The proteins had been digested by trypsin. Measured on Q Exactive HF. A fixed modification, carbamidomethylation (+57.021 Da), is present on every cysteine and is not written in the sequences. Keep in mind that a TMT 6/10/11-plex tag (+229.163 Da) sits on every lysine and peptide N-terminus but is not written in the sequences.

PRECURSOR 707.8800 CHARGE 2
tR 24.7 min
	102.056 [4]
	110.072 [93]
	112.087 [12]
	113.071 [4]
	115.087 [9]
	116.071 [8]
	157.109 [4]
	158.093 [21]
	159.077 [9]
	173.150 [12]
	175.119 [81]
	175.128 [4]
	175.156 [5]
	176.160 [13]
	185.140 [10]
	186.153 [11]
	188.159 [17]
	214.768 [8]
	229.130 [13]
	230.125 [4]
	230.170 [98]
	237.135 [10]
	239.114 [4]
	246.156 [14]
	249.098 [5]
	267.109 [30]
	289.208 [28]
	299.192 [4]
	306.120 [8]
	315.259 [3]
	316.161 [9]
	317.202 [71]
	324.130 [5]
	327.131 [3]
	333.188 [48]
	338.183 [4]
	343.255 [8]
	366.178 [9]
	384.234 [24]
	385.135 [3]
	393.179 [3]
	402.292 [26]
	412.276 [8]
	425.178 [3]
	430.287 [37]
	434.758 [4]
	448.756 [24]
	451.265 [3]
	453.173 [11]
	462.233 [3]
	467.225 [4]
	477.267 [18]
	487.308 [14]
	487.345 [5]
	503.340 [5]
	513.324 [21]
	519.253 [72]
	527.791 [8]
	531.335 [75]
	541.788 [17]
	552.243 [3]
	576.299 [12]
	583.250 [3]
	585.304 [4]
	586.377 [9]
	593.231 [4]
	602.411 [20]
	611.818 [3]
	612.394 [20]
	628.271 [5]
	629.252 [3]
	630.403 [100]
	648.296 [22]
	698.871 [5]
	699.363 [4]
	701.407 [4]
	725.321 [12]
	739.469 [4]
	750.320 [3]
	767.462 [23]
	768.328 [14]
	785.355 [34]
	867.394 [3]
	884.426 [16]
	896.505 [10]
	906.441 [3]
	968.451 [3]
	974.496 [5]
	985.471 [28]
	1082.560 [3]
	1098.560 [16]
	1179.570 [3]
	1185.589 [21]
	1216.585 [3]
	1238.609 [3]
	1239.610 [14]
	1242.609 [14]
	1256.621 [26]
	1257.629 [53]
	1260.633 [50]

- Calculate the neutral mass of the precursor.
  Mass (neutral) 1413.745 Da, computed as (m/z − 1.00728) × 2.

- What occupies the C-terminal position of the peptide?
  It is arginine (R).

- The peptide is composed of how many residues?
  The peptide is 11 residues long.

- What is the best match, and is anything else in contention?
  SITVHEGESAR
Probability correct: 0.99

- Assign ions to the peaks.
    102.06 imm(E)
  110.07 imm(H)
  112.09 imm(R-NH3)
  157.11 y1-H2O
  158.09 y1-NH3
  159.08 internal SA
  175.12 y1
  229.13 y2-NH3
  230.17 intact tag
  237.14 internal VH
  239.11 internal HE-CO
  246.16 y2
  249.10 internal HE-H2O
  267.11 internal HE
  289.21 a1
  306.12 internal HEG-H2O
  316.16 y3-NH3
  317.20 b1
  324.13 internal HEG
  333.19 y3
  338.18 internal TVH
  366.18 internal VHE
  384.23 b5 2+
  393.18 y7 2+
  402.29 a2
  412.28 b2-H2O
  430.29 b2
  448.76 b6 2+
  451.27 internal ITVH
  453.17 internal HEGE
  462.23 y4
  467.23 internal TVHE
  477.27 b7 2+
  503.34 a3
  513.32 b3-H2O
  519.25 y5
  531.34 b3
  541.79 b8 2+
  576.30 b9-H2O 2+
  585.30 b9 2+
  602.41 a4
  611.82 b10-H2O 2+
  612.39 b4-H2O
  630.40 b4
  648.30 y6
  698.87 precursor-H2O 2+
  699.36 precursor-NH3 2+
  739.47 a5
  767.46 b5
  768.33 y7-NH3
  785.36 y7
  867.39 y8-NH3
  884.43 y8
  896.51 b6
  968.45 y9-NH3
  985.47 y9
  1082.56 b8
  1098.56 y10

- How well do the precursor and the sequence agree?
  Taking 707.8780 as the calculated m/z, the error equals +2.8 ppm.

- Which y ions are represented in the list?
  y1, y2, y3, y4, y5, y6, y7, y8, y9 and y10.